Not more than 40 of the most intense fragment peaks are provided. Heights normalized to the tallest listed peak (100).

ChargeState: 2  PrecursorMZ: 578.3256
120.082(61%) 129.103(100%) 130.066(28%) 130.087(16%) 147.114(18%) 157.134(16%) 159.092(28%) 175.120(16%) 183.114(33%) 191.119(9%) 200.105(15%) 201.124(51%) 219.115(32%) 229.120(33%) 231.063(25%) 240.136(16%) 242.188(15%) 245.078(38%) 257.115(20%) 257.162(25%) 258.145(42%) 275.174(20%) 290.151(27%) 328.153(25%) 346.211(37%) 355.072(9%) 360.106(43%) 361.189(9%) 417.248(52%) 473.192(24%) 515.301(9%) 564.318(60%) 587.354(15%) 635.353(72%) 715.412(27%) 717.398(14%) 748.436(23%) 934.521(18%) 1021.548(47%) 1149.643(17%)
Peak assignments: 175.12 [y1], 229.12 [a2], 257.12 [b2], 328.15 [b3], 417.25 [y3], 587.35 [y5], 715.41 [y6]
Top hit: (ac)-VDAIQVAELR
Match probability: 99%
Competing matches: none close
Modifications: acetylation on the N-terminus | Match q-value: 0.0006 | Protein match: TPR repeat-containing thioredoxin TDX (TDX, Q8VWG7) | Residues: 2-11

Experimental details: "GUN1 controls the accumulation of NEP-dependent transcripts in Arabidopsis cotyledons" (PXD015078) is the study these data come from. The sample derives from Arabidopsis thaliana. Enzyme: trypsin. Note that the instrument was Q Exactive.